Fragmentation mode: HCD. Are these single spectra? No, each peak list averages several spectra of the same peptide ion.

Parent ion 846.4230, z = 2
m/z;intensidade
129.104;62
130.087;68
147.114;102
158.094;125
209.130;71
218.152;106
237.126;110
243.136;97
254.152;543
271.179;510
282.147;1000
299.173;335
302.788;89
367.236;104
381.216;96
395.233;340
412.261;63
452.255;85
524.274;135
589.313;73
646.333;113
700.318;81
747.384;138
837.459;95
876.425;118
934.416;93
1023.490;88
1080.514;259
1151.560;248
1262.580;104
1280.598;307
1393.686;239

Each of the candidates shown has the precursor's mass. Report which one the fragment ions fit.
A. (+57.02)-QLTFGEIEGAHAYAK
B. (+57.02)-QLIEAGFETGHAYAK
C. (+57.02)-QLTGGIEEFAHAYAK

B
b and y ions with a match: 7 for A, 15 for B and 7 for C.

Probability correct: 99%
Fragment matches: y1-18 129.104, y1-17 130.087, y1 147.114, a1 158.094, y2 218.152, internal IE 243.136, a2 271.179, b2-17 282.147, b2 299.173, y3 381.216, b3-17 395.233, b3 412.261, y4 452.255, b4-17 524.274, y5 589.313, y6 646.333, y7 747.384, y8 876.425, y9 1023.490, y10 1080.514, y11 1151.560, y12-18 1262.580, y12 1280.598, y13 1393.686